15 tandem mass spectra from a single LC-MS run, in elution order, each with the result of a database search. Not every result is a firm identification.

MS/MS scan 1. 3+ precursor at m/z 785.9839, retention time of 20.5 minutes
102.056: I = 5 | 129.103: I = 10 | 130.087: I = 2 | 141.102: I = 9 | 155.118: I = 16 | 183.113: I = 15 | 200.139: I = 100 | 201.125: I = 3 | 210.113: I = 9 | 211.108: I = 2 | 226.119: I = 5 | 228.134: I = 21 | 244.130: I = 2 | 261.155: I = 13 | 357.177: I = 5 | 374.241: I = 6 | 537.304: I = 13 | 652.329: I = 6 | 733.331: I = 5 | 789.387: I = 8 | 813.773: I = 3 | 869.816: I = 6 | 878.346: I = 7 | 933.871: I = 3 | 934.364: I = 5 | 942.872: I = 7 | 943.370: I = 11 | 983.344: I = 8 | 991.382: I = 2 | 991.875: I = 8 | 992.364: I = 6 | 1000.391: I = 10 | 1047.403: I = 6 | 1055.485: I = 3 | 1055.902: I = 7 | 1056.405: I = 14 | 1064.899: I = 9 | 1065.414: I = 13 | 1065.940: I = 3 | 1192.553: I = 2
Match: NIEN[Deamidated]EC[Carbamidomethyl]NC[Carbamidomethyl]EHEHHDYLNK 0.95
Mods: deamidation on N4, carbamidomethylation on C6 and carbamidomethylation on C8; From protein: Peroxiredoxin (cotE, Q18BV5); Organism: Clostridioides difficile; Precursor neutral mass: 2354.930 Da
Assigned peaks: 102.056 -> imm. E, 129.103 -> y1-H2O, 130.087 -> y1-NH3, 200.139 -> a2, 211.108 -> b2-NH3, 228.134 -> b2, 244.130 -> y2-NH3, 261.155 -> y2, 357.177 -> b3, 374.241 -> y3, 537.304 -> y4, 652.329 -> y5, 789.387 -> y6, 878.346 -> y13^2, 933.871 -> y14-H2O^2, 934.364 -> y14-NH3^2, 942.872 -> y14^2, 943.370 -> y14^2 M+1, 983.344 -> b15-NH3^2, 991.382 -> y15-H2O^2, 1000.391 -> y15^2, 1055.485 -> y8, 1055.902 -> y16-H2O^2, 1056.405 -> y16-NH3^2, 1064.899 -> y16^2, 1192.553 -> y9

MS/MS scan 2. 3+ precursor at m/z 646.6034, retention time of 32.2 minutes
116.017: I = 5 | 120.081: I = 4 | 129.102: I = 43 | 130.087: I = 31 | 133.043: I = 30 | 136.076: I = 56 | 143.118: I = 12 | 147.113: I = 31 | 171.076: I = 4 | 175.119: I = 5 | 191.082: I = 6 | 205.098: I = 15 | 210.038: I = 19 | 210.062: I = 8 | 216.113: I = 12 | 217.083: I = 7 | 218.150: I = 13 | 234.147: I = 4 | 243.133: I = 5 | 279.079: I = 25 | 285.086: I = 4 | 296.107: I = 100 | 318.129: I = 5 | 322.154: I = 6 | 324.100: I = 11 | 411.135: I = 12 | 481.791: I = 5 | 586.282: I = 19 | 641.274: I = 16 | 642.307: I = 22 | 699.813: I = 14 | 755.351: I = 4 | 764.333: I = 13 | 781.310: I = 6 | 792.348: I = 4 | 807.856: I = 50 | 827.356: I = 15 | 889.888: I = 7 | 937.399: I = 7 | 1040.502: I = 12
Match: C[Carbamidomethyl]YSEDWYERGE[Carbamidomethyl]STAK 0.15 or C[Carbamidomethyl]YSEDWYE[Carbamidomethyl]RGESTAK 0.15 or C[Carbamidomethyl]YSED[Carbamidomethyl]WYERGESTAK 0.05 or something else 0.65
Localization is not certain.
Precursor neutral mass: 1936.788 Da
Assigned peaks for the leading candidate: 129.102 -> y1-H2O, 130.087 -> y1-NH3, 133.043 -> a1, 136.076 -> imm. Y, 147.113 -> y1, 217.083 -> internal SE, 218.150 -> y2, 296.107 -> a2, 324.100 -> b2, 411.135 -> b3, 642.307 -> y10^2, 699.813 -> y11^2, 764.333 -> y12^2, 807.856 -> y13^2

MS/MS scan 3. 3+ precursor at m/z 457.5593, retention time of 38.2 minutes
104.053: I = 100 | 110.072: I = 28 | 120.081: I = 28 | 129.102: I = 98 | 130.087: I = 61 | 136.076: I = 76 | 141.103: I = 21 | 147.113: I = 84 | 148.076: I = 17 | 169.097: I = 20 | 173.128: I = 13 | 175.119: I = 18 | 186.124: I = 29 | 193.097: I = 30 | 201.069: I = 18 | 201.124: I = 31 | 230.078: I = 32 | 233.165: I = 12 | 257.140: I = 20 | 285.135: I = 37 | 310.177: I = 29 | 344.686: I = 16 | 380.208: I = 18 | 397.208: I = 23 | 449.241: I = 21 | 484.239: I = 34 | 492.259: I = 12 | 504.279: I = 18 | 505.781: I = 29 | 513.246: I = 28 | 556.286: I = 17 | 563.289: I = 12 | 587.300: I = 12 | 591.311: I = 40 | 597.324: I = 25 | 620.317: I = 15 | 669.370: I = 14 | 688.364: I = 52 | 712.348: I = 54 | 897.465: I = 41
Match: MNDIK[Carbamidomethyl]DLSSYK 0.90
Mods: carbamidomethylation on K5; From protein: Alpha-subunit of electron transfer flavoprotein (etfA1, Q188I8); Organism: Clostridioides difficile; Precursor neutral mass: 1369.656 Da
Assigned peaks: 104.053 -> imm. M, 129.102 -> y1-H2O, 130.087 -> y1-NH3, 136.076 -> imm. Y, 147.113 -> y1, 173.128 -> internal LS-CO, 201.124 -> internal LS, 230.078 -> internal ND, 310.177 -> y2, 397.208 -> y3, 449.241 -> y7^2, 484.239 -> y4, 505.781 -> y8^2, 563.289 -> y9^2, 597.324 -> y5, 620.317 -> y10^2, 712.348 -> y6, 897.465 -> y7

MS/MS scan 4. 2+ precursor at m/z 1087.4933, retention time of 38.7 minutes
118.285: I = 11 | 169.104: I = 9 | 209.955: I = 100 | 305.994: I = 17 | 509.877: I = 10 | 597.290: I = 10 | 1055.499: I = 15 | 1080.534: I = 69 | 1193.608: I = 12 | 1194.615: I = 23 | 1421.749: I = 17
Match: TAM[Oxidation]C[Carbamidomethyl]SGEGGILPEEKEASYK isolated at M+1 0.60 or something else 0.40
Precursor neutral mass: 2172.972 Da (M+1 peak)
Assigned peaks: 597.290 -> y5, 1080.534 -> y9, 1193.608 -> y10, 1194.615 -> y10 M+1

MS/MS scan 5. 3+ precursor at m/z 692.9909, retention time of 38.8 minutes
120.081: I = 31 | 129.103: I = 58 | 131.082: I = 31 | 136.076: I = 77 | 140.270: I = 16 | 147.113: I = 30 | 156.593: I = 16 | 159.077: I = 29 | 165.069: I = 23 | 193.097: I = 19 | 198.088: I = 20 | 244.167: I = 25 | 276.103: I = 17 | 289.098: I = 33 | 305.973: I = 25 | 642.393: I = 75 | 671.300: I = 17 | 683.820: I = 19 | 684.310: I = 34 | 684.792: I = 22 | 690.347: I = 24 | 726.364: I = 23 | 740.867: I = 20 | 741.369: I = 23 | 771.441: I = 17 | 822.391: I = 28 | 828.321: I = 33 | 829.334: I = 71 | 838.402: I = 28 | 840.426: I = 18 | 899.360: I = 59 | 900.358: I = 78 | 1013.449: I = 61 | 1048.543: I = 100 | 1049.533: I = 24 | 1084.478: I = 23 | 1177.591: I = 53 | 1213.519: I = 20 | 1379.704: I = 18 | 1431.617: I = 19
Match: SAM[Oxidation]QYTTTEGYE[Carbamidomethyl]PLREK 0.40 or something else 0.60
Precursor neutral mass: 2075.951 Da
Assigned peaks: 129.103 -> y1-H2O, 131.082 -> a2, 136.076 -> imm. Y, 147.113 -> y1, 159.077 -> b2, 642.393 -> y5, 690.347 -> y11^2, 740.867 -> y12^2, 741.369 -> y12^2 M+1, 822.391 -> y13^2, 1048.543 -> y8, 1177.591 -> y9, 1379.704 -> y11

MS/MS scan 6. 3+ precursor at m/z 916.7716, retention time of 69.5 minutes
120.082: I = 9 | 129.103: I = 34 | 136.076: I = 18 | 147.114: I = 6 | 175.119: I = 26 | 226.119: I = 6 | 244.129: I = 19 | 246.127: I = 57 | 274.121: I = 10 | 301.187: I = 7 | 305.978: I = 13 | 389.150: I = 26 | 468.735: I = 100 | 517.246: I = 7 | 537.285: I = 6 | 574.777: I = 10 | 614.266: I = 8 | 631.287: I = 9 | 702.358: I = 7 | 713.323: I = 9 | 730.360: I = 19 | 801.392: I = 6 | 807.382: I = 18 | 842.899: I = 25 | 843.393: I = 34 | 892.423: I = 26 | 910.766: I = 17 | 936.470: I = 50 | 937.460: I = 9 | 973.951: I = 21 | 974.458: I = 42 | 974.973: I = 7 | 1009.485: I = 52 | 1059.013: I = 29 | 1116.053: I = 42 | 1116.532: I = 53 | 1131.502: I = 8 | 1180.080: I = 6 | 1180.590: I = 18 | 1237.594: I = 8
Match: C[Carbamidomethyl]LDKNVAYVAGGGFFPN[Deamidated]GGRENTFR isolated at M+1 0.90
Mods: carbamidomethylation on C1 and deamidation on N17; From protein: Aminotransferase (CD630_36640, Q181R8); Organism: Clostridioides difficile; Precursor neutral mass: 2747.293 Da (M+1 peak)
Assigned peaks: 120.082 -> imm. F, 136.076 -> imm. Y, 175.119 -> y1, 244.129 -> internal DK, 246.127 -> a2, 274.121 -> b2, 389.150 -> b3, 468.735 -> y8^2, 517.246 -> b4, 537.285 -> y4, 574.777 -> y10^2, 614.266 -> b5-NH3, 631.287 -> b5, 702.358 -> a6, 713.323 -> b6-NH3, 730.360 -> b6, 801.392 -> b7, 807.382 -> y15^2, 842.899 -> y16^2, 843.393 -> y16^2 M+1, 892.423 -> y17^2, 910.766 -> precursor-NH3^3, 936.470 -> y8, 973.951 -> y18^2, 974.458 -> y18^2 M+1, 1009.485 -> y19^2, 1059.013 -> y20^2, 1116.053 -> y21^2, 1116.532 -> b10-H2O, 1131.502 -> y10-NH3, 1180.080 -> y22^2, 1180.590 -> y22^2 M+1, 1237.594 -> y23^2

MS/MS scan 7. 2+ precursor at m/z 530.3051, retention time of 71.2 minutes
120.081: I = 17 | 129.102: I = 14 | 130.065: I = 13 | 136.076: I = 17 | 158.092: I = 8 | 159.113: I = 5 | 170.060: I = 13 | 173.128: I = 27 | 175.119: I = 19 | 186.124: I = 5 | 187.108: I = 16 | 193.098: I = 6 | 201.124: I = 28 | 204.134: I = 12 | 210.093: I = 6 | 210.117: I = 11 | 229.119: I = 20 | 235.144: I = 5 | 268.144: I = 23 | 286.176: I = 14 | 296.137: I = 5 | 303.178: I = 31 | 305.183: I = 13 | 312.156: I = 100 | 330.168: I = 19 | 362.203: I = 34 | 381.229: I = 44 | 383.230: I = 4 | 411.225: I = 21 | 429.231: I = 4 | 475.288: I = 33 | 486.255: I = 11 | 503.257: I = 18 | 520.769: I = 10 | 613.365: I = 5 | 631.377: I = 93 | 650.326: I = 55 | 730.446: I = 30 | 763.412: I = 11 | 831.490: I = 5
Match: [Formyl]-SITVGVIGTGK 0.90
Mods: formylation on the N-terminus; Precursor neutral mass: 1058.596 Da
Assigned peaks: 129.102 -> y1-H2O, 186.124 -> y2-H2O, 187.108 -> y2-NH3, 201.124 -> a2, 204.134 -> y2, 229.119 -> b2, 305.183 -> y3, 312.156 -> b3-H2O, 330.168 -> b3, 362.203 -> y4, 411.225 -> b4-H2O, 429.231 -> b4, 475.288 -> y5, 486.255 -> b5, 613.365 -> y7-H2O, 631.377 -> y7, 730.446 -> y8, 831.490 -> y9

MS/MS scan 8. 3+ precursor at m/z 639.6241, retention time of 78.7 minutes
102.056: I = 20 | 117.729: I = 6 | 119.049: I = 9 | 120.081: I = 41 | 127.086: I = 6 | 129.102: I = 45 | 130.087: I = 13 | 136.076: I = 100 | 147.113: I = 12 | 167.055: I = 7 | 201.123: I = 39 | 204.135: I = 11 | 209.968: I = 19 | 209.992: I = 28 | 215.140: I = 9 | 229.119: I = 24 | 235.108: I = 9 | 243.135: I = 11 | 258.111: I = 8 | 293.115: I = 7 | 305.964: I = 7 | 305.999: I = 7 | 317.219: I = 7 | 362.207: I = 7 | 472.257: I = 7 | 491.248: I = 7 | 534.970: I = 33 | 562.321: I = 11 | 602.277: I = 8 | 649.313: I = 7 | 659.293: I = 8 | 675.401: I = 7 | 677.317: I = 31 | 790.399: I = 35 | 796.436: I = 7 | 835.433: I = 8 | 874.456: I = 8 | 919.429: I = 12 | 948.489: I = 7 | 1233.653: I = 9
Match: FGEALMDAYELE[Carbamidomethyl]ESQK 0.40 or something else 0.60
Precursor neutral mass: 1915.850 Da
Assigned peaks: 102.056 -> imm. E, 120.081 -> imm. F, 129.102 -> y1-H2O, 130.087 -> y1-NH3, 136.076 -> imm. Y, 147.113 -> y1, 215.140 -> internal EL-CO, 235.108 -> internal AY, 243.135 -> internal EL, 258.111 -> internal GEA, 293.115 -> internal YE, 362.207 -> y3, 491.248 -> y4, 649.313 -> b6, 659.293 -> y5-H2O, 677.317 -> y5, 790.399 -> y6, 919.429 -> y7

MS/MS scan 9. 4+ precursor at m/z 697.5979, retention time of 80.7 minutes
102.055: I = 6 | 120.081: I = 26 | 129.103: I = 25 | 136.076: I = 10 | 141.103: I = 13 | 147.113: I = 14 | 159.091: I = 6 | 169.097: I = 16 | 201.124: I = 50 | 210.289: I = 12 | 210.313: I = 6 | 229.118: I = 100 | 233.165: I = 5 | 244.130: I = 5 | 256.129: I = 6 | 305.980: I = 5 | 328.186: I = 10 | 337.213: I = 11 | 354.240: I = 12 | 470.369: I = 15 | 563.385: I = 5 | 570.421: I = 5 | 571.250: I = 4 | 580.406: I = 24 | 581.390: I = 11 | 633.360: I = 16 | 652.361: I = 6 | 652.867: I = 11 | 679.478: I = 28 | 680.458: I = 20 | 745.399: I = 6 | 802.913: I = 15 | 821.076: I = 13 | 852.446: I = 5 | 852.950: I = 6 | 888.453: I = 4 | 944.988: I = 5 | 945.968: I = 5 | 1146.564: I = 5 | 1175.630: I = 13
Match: VEVPASWEN[Deamidated]AVDADKGEVKEPEFIK 0.40 or VEVPASWENAVDADKGEVKEPEFIK isolated at M+1 0.10 or something else 0.50
Deamidation and a 13C precursor both add about 1 Da.
Precursor neutral mass: 2786.362 Da
Assigned peaks for the leading candidate: 102.055 -> imm. E, 120.081 -> imm. F, 129.103 -> y1-H2O, 141.103 -> internal PA-CO, 147.113 -> y1, 159.091 -> imm. W, 169.097 -> internal PA, 201.124 -> a2, 229.118 -> b2, 244.130 -> internal DK, 256.129 -> internal PAS, 328.186 -> b3, 571.250 -> internal PASWE, 633.360 -> y5, 652.361 -> y11^2, 745.399 -> y13^2, 802.913 -> y14^2, 852.446 -> y15^2, 852.950 -> y15^2 M+1, 1146.564 -> y20^2, 1175.630 -> y10

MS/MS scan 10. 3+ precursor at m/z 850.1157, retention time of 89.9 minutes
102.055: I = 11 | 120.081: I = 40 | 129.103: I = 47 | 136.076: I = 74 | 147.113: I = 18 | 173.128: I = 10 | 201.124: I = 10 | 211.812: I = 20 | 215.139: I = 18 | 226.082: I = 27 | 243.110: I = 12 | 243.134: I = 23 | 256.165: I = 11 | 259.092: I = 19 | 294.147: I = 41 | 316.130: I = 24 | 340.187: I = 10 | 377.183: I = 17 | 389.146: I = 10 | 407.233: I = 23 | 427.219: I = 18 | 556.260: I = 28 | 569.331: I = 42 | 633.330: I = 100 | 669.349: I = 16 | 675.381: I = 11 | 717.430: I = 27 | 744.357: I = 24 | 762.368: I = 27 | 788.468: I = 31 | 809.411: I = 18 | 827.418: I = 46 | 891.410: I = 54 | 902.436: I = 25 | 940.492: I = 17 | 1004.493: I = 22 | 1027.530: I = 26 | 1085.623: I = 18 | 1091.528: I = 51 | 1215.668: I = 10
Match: IKGYGVVAPSLEELSLEEPEIM[Oxidation]K isolated at M+1 0.99
Mods: oxidation on M22; From protein: Stage IV sporulation protein A (spoIVA, Q182W3); Organism: Clostridioides difficile; Precursor neutral mass: 2547.325 Da (M+1 peak)
Assigned peaks: 102.055 -> imm. E, 129.103 -> y1-H2O, 136.076 -> imm. Y, 147.113 -> y1, 173.128 -> internal SL-CO, 201.124 -> internal SL, 215.139 -> internal LE-CO, 243.134 -> internal LE, 256.165 -> internal GVV, 259.092 -> internal EE, 294.147 -> y2, 340.187 -> internal PEI, 377.183 -> internal GYGV, 407.233 -> y3, 427.219 -> internal PSLE, 556.260 -> internal PSLEE, 569.331 -> y5-CH4SO, 633.330 -> y5, 669.349 -> internal PSLEEL, 717.430 -> b7, 744.357 -> y6-H2O, 762.368 -> y6, 788.468 -> b8, 827.418 -> y7-CH4SO, 891.410 -> y7, 940.492 -> y8-CH4SO, 1004.493 -> y8, 1027.530 -> y9-CH4SO, 1085.623 -> b11, 1091.528 -> y9

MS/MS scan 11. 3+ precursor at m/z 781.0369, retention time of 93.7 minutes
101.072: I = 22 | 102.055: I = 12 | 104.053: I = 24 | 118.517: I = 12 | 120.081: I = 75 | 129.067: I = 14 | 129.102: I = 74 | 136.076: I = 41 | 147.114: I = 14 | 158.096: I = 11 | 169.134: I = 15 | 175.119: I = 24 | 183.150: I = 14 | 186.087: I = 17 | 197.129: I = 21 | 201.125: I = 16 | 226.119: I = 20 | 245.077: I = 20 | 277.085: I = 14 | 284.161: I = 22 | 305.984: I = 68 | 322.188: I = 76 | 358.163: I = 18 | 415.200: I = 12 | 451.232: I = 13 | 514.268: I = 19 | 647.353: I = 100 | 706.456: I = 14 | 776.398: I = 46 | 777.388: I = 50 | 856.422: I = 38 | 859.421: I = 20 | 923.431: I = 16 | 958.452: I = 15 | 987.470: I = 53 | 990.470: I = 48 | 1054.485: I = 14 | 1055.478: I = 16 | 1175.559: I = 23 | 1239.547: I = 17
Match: SPVMVVADGMIGQMM[Oxidation]EPVEFR isolated at M+2 0.98
Mods: oxidation on M15; From protein: Ferredoxin/flavodoxin oxidoreductase,alpha subunit (CD630_01160, Q18CK8); Organism: Clostridioides difficile; Precursor neutral mass: 2340.089 Da (M+2 peak)
Assigned peaks: 101.072 -> imm. Q, 102.055 -> imm. E, 104.053 -> imm. M, 120.081 -> imm. F, 169.134 -> internal PV-CO, 175.119 -> y1, 186.087 -> internal GQ, 197.129 -> internal PV, 226.119 -> y3^2, 277.085 -> internal M[Oxidation]E, 284.161 -> b3, 322.188 -> y2, 415.200 -> b4, 451.232 -> y3, 514.268 -> b5, 647.353 -> y5, 776.398 -> y6, 856.422 -> b9, 923.431 -> y7, 987.470 -> b10, 990.470 -> y8-CH4SO, 1054.485 -> y8, 1175.559 -> y10-CH4SO, 1239.547 -> y10

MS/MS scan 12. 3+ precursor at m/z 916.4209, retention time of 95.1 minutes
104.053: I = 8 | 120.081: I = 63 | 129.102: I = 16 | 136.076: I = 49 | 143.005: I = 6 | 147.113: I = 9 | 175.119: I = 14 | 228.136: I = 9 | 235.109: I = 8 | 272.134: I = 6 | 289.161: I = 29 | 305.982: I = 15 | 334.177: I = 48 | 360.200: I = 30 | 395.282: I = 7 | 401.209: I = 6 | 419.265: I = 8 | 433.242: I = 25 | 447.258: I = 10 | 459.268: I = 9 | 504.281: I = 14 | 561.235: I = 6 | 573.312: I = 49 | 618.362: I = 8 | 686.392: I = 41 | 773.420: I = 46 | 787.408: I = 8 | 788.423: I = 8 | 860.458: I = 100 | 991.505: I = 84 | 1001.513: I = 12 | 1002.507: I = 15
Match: IGYIVAN[Deamidated]GQMDDFDDVMSSLNVANR isolated at M+2 0.80 or IGYIVANGQ[Deamidated]MDDFDDVMSSLNVANR isolated at M+2 0.05 or something else 0.15
From protein: Aminotransferase (CD630_28280, Q183R4); Organism: Clostridioides difficile; Precursor neutral mass: 2746.241 Da (M+2 peak)
Assigned peaks for the leading candidate: 104.053 -> imm. M, 120.081 -> imm. F, 136.076 -> imm. Y, 175.119 -> y1, 228.136 -> internal LN, 272.134 -> y2-NH3, 289.161 -> y2, 334.177 -> b3, 360.200 -> y3, 419.265 -> a4, 433.242 -> internal GYIV, 447.258 -> b4, 459.268 -> y4, 573.312 -> y5, 686.392 -> y6, 773.420 -> y7, 860.458 -> y8, 991.505 -> y9

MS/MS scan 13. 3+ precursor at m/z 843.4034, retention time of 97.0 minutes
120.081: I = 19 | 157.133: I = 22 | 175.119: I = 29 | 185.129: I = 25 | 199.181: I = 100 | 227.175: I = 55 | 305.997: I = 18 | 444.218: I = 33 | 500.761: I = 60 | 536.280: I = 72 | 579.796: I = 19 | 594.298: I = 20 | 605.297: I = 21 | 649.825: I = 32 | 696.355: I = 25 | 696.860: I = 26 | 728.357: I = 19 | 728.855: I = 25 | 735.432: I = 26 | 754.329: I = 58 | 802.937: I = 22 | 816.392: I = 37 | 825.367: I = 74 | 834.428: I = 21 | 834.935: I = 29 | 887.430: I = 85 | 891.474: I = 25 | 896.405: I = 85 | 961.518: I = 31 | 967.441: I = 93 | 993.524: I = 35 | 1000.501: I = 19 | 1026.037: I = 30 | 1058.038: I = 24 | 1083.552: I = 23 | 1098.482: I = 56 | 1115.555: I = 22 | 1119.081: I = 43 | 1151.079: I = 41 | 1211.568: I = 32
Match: AIAM[Oxidation]GADAVAIASSALMAAAC[Carbamidomethyl]QQYR isolated at M+1 0.90
Mods: oxidation on M4 and carbamidomethylation on C21; From protein: Oxidative stress glutamate synthase (CD630_08280, Q18A21); Organism: Clostridioides difficile; Precursor neutral mass: 2527.188 Da (M+1 peak)
Assigned peaks: 157.133 -> a2, 175.119 -> y1, 185.129 -> b2, 594.298 -> y4, 754.329 -> y5, 816.392 -> b9, 825.367 -> y6, 887.430 -> b10, 896.405 -> y7, 967.441 -> y8, 1098.482 -> y9, 1211.568 -> y10

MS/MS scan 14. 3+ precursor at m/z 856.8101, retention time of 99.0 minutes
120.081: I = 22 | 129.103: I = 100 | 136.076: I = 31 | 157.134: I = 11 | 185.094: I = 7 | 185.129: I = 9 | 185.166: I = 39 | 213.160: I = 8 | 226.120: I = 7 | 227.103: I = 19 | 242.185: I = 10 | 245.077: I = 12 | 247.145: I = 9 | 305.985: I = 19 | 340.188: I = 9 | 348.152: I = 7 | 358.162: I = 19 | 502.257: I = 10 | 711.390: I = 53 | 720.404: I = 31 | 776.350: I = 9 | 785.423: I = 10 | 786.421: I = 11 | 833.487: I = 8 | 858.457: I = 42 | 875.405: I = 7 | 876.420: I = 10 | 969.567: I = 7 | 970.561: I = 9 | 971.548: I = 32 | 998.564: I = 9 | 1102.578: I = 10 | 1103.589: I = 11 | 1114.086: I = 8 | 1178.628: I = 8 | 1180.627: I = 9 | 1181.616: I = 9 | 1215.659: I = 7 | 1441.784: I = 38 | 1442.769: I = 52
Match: VIKDAIDEIKPEIMLFGATHIGR isolated at M+2 0.90
Mods: none; From protein: Alpha-subunit of electron transfer flavoprotein (etfA1, Q188I8); Organism: Clostridioides difficile; Precursor neutral mass: 2567.408 Da (M+2 peak)
Assigned peaks: 120.081 -> imm. F, 185.166 -> a2, 213.160 -> b2, 340.188 -> internal PEI, 358.162 -> internal IDE, 711.390 -> y7, 785.423 -> y14^2, 858.457 -> y8, 971.548 -> y9, 1102.578 -> y10, 1103.589 -> y10 M+1, 1215.659 -> y11, 1441.784 -> y13

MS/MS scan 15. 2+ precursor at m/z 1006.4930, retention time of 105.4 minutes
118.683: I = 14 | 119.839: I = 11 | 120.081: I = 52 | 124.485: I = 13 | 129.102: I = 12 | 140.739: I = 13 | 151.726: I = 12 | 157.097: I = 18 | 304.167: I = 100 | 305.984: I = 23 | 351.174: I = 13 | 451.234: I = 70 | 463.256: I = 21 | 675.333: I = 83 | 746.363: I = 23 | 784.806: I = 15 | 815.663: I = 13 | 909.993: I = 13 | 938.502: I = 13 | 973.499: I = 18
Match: [Carbamyl]-LFFVTDAAMNLAPDTNTK 0.40 or something else 0.60
Precursor neutral mass: 2010.971 Da
Assigned peaks: 120.081 -> imm. F, 129.102 -> a1, 157.097 -> b1, 304.167 -> b2, 451.234 -> b3, 463.256 -> y4, 675.333 -> y6, 746.363 -> y7, 973.499 -> y9

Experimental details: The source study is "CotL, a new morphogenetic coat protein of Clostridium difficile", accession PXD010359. The sample was obtained from Clostridioides difficile 630. Recorded for this sample: strain: 630; material: spores; extract: total spore proteins, urea 8 M. Protein cleavage by trypsin. Tandem mass spectra were obtained on Q Exactive HF by means of HCD fragmentation.